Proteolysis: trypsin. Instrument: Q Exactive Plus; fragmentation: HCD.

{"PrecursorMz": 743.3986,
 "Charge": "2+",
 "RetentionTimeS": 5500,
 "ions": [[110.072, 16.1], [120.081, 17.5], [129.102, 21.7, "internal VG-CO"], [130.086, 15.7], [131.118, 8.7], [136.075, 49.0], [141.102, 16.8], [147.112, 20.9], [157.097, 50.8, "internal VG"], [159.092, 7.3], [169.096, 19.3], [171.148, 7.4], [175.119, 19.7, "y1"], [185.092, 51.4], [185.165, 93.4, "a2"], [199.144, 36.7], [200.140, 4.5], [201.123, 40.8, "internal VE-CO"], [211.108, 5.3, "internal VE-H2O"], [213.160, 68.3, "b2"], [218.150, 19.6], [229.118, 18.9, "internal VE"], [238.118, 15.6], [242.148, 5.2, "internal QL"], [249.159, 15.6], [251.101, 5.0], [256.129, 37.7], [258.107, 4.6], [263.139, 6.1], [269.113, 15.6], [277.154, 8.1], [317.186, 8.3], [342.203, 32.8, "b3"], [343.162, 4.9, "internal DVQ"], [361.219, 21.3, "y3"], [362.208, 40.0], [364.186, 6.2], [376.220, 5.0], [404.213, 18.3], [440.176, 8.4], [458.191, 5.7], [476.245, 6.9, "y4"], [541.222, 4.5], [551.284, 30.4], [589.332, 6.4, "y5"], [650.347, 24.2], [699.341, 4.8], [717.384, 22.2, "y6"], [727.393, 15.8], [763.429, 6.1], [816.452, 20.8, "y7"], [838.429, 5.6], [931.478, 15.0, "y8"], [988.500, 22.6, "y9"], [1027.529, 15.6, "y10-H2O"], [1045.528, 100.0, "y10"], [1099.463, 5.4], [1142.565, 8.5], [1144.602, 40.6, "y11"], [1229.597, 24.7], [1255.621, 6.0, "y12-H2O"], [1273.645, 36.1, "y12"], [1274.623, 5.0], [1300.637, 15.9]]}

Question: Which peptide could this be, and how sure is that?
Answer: LVEVGGDVQLDSVR
Chance of being right: 0.99
Other contenders: -

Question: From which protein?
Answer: Galectin-7 (LGALS7, P47929), residues 121 to 134.

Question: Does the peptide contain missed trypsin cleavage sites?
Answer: The peptide contains none.

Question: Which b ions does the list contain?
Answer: b2 and b3.